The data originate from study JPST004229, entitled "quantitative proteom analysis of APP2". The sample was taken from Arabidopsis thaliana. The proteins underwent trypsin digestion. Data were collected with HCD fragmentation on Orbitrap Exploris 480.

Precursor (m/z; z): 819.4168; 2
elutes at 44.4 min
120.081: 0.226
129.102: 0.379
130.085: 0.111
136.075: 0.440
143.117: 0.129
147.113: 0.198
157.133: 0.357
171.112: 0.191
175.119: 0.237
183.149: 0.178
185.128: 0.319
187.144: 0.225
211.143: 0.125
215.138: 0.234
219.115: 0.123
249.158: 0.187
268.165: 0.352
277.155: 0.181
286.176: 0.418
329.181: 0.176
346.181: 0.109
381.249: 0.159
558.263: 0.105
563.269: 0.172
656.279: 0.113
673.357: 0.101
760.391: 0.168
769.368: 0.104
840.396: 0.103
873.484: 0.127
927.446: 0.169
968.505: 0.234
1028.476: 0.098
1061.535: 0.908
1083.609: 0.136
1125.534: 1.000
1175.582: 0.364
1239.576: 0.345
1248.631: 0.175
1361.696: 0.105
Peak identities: 175.119 is y(1); 346.181 is y(3); 656.279 is y(5); 769.368 is y(6); 840.396 is y(7); 927.446 is y(8); 1028.476 is y(9); 1125.534 is y(10); 563.269 is y(10)^2; 1239.576 is y(11); 185.128 is b(2); 286.176 is b(3); 1061.535 is y(10)-CH4SO; 1175.582 is y(11)-CH4SO; 268.165 is b(3)-H2O; 381.249 is b(4)-H2O; 157.133 is a(2); 187.144 is internal IT-CO; 215.138 is internal IT; 329.181 is internal TLN; 136.075 is imm. Y
Peptide matches:
1) AITLNPTSAIM(ox)YGNR, 99%
Modifications: oxidation on M11; Molecular formula: C70H116N20O23S; Theoretical neutral mass: 1636.8243 Da; Precursor mass error: -3.2 ppm; Matched intensity: 67%; Neutral mass: 1636.819 Da